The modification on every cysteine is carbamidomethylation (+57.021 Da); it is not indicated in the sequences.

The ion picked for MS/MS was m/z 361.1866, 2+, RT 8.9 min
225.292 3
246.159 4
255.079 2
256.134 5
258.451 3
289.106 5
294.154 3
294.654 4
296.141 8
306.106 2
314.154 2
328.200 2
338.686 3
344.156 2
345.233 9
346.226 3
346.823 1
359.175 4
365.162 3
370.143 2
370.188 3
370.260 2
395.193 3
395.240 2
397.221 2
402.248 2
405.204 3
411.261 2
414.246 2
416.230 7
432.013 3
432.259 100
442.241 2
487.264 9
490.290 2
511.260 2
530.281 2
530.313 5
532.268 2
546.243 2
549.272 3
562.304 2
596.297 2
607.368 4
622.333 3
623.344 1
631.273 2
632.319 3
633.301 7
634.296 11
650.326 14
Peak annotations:
246.16: y2
328.20: y3-NH3
414.25: y4-H2O
432.26: y4
632.32: y6-H2O
633.30: y6-NH3
650.33: y6
Proposed sequence: AMSSVAR
Probability: 0.60

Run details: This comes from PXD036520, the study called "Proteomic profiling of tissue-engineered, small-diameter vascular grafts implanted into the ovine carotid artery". Material from Ovis aries was analysed. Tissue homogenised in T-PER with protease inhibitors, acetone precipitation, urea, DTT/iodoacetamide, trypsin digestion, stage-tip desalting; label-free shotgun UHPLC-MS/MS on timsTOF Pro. Proteins were digested with trypsin. The experiment used timsTOF Pro as its mass spectrometer.